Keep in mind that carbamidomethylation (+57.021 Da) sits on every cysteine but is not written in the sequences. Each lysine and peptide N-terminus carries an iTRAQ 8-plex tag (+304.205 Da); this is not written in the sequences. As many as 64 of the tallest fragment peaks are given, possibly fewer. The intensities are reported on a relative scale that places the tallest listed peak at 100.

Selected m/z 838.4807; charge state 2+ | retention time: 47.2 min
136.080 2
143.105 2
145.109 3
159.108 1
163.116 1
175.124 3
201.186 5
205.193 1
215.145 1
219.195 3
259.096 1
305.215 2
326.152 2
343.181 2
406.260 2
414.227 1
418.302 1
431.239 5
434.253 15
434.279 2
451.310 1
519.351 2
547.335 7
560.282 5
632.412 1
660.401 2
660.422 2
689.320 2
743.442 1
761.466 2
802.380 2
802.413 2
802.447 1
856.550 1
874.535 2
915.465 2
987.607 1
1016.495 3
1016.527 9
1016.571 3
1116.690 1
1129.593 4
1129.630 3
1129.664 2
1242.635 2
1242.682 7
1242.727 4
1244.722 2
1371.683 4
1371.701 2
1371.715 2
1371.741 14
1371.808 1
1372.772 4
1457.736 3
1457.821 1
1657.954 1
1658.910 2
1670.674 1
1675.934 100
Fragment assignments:
- 431.239: y4
- 560.282: y5
- 689.320: y6
- 802.413: y7
- 1016.527: y9
- 1129.630: y10
- 1242.727: y11
- 434.253: b1
- 547.335: b2
- 660.422: b3
- 761.466: b4
- 1116.690: b7
- 856.550: b5-H2O
- 406.260: a1
- 519.351: a2
- 305.215: intact tag
Top candidate: ELITILEEAGQR (prob. 0.99)
PTMs: only the fixed ones | Calculated mass: 1674.9459 Da | Mass error: +0.6 ppm

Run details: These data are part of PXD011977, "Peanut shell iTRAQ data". The sample was prepared from Arachis hypogaea. Sample details: run type: fraction series; material: shell; extract: high-pH reversed-phase peptide fraction; itraq channels: mixed treatment conditions. The peptides come from proteins digested with trypsin. Data were collected on TripleTOF 5600.